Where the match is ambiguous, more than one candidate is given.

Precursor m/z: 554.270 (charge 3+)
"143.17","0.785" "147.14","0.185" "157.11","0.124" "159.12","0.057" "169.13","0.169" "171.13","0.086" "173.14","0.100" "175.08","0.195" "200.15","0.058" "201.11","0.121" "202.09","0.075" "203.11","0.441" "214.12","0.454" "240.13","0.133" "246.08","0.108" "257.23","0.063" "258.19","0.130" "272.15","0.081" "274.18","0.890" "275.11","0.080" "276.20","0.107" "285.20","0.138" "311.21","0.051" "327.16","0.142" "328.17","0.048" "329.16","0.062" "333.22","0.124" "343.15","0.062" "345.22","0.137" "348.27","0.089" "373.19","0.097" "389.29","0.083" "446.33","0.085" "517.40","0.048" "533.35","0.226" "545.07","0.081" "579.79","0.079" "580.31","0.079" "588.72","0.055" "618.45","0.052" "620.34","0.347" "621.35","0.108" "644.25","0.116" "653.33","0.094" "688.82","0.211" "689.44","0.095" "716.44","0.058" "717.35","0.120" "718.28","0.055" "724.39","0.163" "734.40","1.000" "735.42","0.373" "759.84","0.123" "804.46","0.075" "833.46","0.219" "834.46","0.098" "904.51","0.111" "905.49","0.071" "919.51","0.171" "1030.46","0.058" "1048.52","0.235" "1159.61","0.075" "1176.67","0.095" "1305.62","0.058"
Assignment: AAAAAEQEDDATKIEK, 99%
Modified residues: none; Formula: C68H113N19O29; Explained intensity: 37%; Bond coverage: 14 of 15; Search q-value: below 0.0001
Peak labels: y1 = 147.14 | y2 = 276.20 | y3 = 389.29 | y4 = 517.40 | y5 = 618.45 | y6 = 689.44 | y6^2+ = 345.22 | y7 = 804.46 | y8 = 919.51 | y9 = 1048.52 | y10 = 1176.67 | y10^2+ = 588.72 | y11 = 1305.62 | y11^2+ = 653.33 | y12^2+ = 688.82 | y14^2+ = 759.84 | b2 = 143.17 | b3 = 214.12 | b4 = 285.20 | y2-18 = 258.19 | y9-18 = 1030.46 | y10-17 = 1159.61 | y10-18^2+ = 579.79 | a4 = 257.23 | y13^2+ or b8-18 = 724.39

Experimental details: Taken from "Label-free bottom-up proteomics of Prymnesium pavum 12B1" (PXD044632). The material is from Prymnesium parvum. Bottom-up label-free proteomics of the haptophyte alga Prymnesium parvum strain 12B1, aimed at finding tryptic peptides that confirm expression of the putative giant PKZILLA polyketide synthase proteins. One cell pellet was digested and injected three times as technical replicates. Recorded for this sample: strain: 12B1; material: lyophilized cell pellet; extract: tryptic peptides (urea/SDS lysate). Proteins were cut into peptides with trypsin. For these measurements the instrument was Orbitrap Fusion and fragmentation was done by HCD. Fragments were measured at unit resolution, so match them within 0.5 m/z.